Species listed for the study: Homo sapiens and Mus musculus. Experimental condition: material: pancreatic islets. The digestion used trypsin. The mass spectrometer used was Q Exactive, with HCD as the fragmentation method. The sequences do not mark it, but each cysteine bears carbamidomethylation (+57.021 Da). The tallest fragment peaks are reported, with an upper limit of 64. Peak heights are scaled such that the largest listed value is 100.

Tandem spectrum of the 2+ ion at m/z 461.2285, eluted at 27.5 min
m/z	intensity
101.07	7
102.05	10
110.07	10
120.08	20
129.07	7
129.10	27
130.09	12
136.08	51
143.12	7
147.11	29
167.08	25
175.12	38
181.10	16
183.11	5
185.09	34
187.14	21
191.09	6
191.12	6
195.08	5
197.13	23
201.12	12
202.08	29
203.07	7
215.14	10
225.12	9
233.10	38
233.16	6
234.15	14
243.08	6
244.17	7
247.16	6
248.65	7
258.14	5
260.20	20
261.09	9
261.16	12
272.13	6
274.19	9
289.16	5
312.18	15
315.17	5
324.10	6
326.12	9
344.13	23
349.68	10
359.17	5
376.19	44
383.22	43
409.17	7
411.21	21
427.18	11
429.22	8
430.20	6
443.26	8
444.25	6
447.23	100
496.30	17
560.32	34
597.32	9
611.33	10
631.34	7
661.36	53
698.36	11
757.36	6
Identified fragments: 102.05 (a1); 175.12 (y1); 233.10 (a2); 243.08 (b2-H2O); 261.09 (b2); 272.13 (y2-NH3); 289.16 (y2); 344.13 (b3-H2O); 359.17 (y3-NH3); 376.19 (y3); 429.22 (y4-H2O); 430.20 (y4-NH3); 447.23 (y4); 560.32 (y5); 661.36 (y6)
Best hit: EMTLASNR
ID confidence: almost certain
Molecular formula: C36H64N12O14S
Calculated mass: 920.4386 Da
Precursor mass error: +4.2 ppm
Matched intensity: 37%
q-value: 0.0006
Neutral mass: 920.442 Da